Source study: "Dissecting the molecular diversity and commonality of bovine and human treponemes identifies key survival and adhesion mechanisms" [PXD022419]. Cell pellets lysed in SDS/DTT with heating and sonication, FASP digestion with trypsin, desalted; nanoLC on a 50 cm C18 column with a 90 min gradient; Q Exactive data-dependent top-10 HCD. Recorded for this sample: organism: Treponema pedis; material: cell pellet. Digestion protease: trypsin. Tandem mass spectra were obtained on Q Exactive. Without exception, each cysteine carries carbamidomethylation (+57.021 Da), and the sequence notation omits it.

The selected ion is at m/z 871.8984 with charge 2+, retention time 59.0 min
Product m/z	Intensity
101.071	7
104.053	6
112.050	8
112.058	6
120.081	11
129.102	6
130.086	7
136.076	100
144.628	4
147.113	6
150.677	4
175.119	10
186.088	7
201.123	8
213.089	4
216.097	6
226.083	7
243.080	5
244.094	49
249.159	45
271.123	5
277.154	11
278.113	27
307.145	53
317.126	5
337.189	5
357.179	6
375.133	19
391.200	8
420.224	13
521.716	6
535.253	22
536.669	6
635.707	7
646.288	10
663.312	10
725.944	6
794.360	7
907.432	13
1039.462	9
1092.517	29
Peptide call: LYNEMGQLMQDICK
Assignment confidence: 99%
Other candidates: none close
PTMs: only the fixed ones; Elemental formula: C73H119N19O24S3; Calculated mass: 1741.7837 Da; Precursor mass error: -0.9 ppm; Matched intensity: 82%; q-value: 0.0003; Protein match: Phosphoribosyl transferase (TPE_1884, S6A0T5); Residues: 58-71; Observed mass: 1741.782 Da; Order not fixed by the main ion series: L1-Y2, E4-M5, G6-Q7
What each peak is: 101.071 -> imm Q | 104.053 -> imm M | 129.102 -> y1-H2O | 130.086 -> y1-NH3 | 136.076 -> imm Y | 147.113 -> y1 | 186.088 -> GQ internal | 216.097 -> NE-CO internal | 226.083 -> NE-H2O internal | 244.094 -> NE internal | 249.159 -> a2 | 277.154 -> b2 | 278.113 -> YN internal | 307.145 -> y2 | 317.126 -> MGQ internal | 357.179 -> QDI internal | 375.133 -> NEM internal | 391.200 -> b3 | 420.224 -> y3 | 535.253 -> y4 | 646.288 -> y5-NH3 | 663.312 -> y5 | 794.360 -> y6 | 907.432 -> y7 | 1092.517 -> y9